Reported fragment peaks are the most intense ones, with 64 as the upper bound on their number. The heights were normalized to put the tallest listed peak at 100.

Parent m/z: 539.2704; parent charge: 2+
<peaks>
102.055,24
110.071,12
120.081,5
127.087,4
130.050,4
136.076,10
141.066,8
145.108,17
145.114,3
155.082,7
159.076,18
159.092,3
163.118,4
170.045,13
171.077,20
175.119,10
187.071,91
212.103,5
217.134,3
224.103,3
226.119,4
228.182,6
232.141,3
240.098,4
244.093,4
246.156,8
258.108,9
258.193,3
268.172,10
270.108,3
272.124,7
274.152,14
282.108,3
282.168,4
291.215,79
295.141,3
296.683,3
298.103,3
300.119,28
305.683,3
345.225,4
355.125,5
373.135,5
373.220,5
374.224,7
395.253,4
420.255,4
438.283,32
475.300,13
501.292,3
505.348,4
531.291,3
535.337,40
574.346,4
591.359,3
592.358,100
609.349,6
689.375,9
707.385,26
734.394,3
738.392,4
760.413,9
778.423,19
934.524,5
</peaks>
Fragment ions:
291.22  y1
438.28  y2
535.34  y3
592.36  y4
296.68  y4 2+
707.39  y5
778.42  y6
171.08  b2
300.12  b3
574.35  y4-H2O
689.38  y5-H2O
760.41  y6-H2O
282.11  b3-H2O
272.12  a3
127.09  GP-CO internal
155.08  GP internal
159.08  GE-CO internal
187.07  GE internal
240.10  GEA-H2O internal
244.09  ADG internal
258.11  GEA internal
270.11  DGP internal
373.14  GEAD internal
102.06  Imm-E
120.08  Imm-F
145.11  intact tag
Proposed peptides:
  (+42.01)-AGEADGPFK(+144.10), very strong
Mods: acetylation on the N-terminus and an iTRAQ 4-plex tag on K9; Theoretical neutral mass: 1076.5260 Da; Precursor error: +0.2 ppm; Share of listed intensity explained: 73%; Bond coverage: 7 of 8; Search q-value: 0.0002; From protein: Mannose-P-dolichol utilization defect 1 protein (Mpdu1, Q8R0J2); Location: 2-10; Species: Mus musculus; Order taken from the database: A1-G2

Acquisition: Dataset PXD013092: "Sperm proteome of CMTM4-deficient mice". In terms of species, the sample is from Mus musculus. Protein cleavage by trypsin. Measurements were performed with Q Exactive as the instrument.